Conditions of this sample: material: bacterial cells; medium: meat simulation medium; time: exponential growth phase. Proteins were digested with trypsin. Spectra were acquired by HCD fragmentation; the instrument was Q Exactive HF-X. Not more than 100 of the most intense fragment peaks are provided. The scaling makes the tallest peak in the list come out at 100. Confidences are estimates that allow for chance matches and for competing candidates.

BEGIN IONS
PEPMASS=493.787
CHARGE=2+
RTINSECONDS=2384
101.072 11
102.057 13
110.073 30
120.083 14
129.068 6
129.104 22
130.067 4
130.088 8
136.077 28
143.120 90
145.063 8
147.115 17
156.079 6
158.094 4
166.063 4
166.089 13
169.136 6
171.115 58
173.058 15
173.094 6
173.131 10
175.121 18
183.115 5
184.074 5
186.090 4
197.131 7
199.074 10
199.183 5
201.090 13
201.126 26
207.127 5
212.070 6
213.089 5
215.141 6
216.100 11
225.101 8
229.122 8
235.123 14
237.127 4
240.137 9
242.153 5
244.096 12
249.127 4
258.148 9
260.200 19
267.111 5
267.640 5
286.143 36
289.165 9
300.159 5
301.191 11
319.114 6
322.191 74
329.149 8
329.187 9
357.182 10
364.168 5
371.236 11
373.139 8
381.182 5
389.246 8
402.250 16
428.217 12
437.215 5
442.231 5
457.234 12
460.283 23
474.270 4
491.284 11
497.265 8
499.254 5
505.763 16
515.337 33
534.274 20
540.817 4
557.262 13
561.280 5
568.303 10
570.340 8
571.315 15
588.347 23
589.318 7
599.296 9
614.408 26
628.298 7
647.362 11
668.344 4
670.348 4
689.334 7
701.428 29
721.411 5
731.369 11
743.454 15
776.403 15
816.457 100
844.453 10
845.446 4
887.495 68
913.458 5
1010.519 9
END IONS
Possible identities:
#1 VADIQAELK	0.99
PTMs: none | Chemical formula: C43H75N11O15 | Explained intensity: 43% | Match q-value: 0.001 | Source protein: Alanine--tRNA ligase (alaS, A0AB35G0M1) | Species: Leuconostoc gelidum | Order not fixed by the main ion series: none
Assigned peaks:
y7	816.457
a2	143.120
y8	887.495
b2	171.115
b3	286.143
y6	701.428
y5	588.347
y4	460.283
y1-H2O	129.104
y2	260.200
y1	147.115
y5-NH3	571.315
Imm-E	102.057
internal ADIQ	428.217
Imm-Q	101.072
y3-H2O	371.236
internal DIQ	357.182
a3	258.148
y1-NH3	130.088
y3	389.246
internal QAE	329.149
internal ADI	300.159
Apparently also in the isolation window: NNTSHSPVEPHELPDFR/4 at m/z 494.74, with y1 175.121, y2 322.191, y4 534.274, y5 647.362, y6 776.403, y8 1010.519